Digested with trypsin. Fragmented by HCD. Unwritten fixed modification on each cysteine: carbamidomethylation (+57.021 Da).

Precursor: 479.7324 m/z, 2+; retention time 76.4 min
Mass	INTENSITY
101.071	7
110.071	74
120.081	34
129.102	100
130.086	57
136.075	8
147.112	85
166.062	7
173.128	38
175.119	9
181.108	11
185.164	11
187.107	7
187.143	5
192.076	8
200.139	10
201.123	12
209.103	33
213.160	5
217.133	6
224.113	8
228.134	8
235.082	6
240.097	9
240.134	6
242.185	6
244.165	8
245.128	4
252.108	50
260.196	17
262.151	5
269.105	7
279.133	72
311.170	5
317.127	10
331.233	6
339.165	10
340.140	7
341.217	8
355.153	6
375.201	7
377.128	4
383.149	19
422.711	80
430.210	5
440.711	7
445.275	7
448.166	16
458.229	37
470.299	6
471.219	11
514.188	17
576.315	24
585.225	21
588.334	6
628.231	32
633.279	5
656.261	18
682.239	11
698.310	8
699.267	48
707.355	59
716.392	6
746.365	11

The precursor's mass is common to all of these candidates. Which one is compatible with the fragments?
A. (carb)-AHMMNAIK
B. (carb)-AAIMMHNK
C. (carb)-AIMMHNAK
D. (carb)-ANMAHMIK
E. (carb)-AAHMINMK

A, (carb)-AHMMNAIK. Matches among the b and y ions: 12 for A, 4 for B, 3 for C, 4 for D and 2 for E.

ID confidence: 99%
Peak assignments: 147.11: y1, 260.20: y2, 331.23: y3, 445.28: y4, 576.32: y5, 707.36: y6, 422.71: y7++, 252.11: b2, 383.15: b3, 514.19: b4, 628.23: b5, 699.27: b6, 129.10: y1-H2O, 130.09: y1-NH3, 242.19: y2-H2O, 682.24: b6-NH3, 224.11: a2, 355.15: a3, 471.22: precursor-NH3++, 269.11: int(HM), 317.13: int(MNA), 377.13: int(MMN), 430.21: int(MNAI), 448.17: int(MMNA), 110.07: Imm-H